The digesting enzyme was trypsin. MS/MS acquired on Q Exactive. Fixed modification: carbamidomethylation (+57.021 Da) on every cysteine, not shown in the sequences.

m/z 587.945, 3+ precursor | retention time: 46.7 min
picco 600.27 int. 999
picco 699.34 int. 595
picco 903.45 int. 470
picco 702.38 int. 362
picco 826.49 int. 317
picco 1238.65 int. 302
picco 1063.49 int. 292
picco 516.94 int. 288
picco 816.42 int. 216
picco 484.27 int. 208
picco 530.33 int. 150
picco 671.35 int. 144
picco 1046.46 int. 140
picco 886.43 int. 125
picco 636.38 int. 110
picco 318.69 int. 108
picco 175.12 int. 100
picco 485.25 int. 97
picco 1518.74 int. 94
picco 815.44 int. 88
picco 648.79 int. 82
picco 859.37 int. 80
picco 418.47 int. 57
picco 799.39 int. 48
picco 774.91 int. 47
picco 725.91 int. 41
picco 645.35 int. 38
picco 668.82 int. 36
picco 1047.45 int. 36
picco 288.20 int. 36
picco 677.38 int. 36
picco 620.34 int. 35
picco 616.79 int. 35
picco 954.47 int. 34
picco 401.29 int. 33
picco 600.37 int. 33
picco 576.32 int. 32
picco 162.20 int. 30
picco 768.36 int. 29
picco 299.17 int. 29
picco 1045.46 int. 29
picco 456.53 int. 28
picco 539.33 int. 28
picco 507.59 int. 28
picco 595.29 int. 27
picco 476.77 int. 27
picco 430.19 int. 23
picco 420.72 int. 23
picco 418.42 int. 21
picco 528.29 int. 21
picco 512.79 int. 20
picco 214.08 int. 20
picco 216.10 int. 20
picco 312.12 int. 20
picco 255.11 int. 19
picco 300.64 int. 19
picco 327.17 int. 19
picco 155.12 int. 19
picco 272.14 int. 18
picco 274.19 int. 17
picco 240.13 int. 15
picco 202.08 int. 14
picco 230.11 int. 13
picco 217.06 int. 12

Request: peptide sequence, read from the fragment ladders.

In neutral form, the 3+ precursor at m/z 587.945 has a mass of 1760.813 Da.

From a start of water plus a proton (19.018), the y ions read from the C-terminal end:
y1 175.12: +156.10 = R
y2 288.20: +113.08 = L/I
y3 401.29: +113.09 = L/I
y4 530.33: +129.04 = E
y5 645.35: +115.02 = D
y6 702.38: +57.03 = G
y7 816.42: +114.04 = N
y8 903.45: +87.03 = S
y9 1063.49: +160.04 = C(+57.02)
Mass difference, last y ion to MH+: 698.33 = an open gap

Reading the b ions from the N-terminus, with a proton (1.007) as the start:
b2 272.14: +271.13 = a gap that could be D + R
b4 485.25: +213.11 = a gap that could be G + R, or N + V
b5 600.27: +115.02 = D
b6 699.34: +99.07 = V
b7 859.37: +160.03 = C(+57.02)

So far the sequence reads <271.13><213.11>DVCSNGDELLR, with masses in place of the unread parts. Mass does not tell L from I, so L stands for either.

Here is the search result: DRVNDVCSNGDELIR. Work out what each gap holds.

Gap 271.13 -> DR (271.128)
Gap 213.11 -> VN (213.111)
The whole peptide comes to 1760.811 Da, against 1760.813 measured.

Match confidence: 0.99
Peak labels: 175.12: y1 | 288.20: y2 | 401.29: y3 | 530.33: y4 | 645.35: y5 | 702.38: y6 | 816.42: y7 | 903.45: y8 | 1063.49: y9 | 272.14: b2 | 485.25: b4 | 600.27: b5 | 300.64: b5^2+ | 699.34: b6 | 859.37: b7 | 430.19: b7^2+ | 799.39: y7-17 | 886.43: y8-17 | 1046.46: y9-17 | 255.11: b2-17 | 671.35: a6 | 202.08: internal-SN